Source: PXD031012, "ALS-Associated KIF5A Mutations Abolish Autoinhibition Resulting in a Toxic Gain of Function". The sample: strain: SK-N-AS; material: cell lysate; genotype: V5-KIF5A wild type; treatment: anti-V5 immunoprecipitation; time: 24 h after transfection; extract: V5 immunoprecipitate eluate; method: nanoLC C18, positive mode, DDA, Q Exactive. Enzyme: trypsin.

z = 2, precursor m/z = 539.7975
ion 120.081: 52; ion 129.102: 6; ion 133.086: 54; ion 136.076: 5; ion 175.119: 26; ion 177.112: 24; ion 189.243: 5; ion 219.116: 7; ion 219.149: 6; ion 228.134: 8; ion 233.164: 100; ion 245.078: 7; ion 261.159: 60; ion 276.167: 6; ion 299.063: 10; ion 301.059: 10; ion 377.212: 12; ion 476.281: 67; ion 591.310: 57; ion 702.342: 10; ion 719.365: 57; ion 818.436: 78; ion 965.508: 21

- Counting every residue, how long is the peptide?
  Residue count: 9.

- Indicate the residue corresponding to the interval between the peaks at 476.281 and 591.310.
  Observed difference: 115.029. Matching residue: aspartate (D). Residue mass: 115.027.

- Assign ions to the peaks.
  y1 +R (175.119); y2 +T (276.167); y3 +T (377.212); y4 +V (476.281); y5 +D (591.310); y6 +Q (719.365); y7 +V (818.436); y8 +F (965.508); b2 +LF (261.159); y6-NH3 (702.342); a2 (233.164); internal-VQ (228.134); imm(F) (120.081)

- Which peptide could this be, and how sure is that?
  LFVQDVTTR
Probability correct: 99%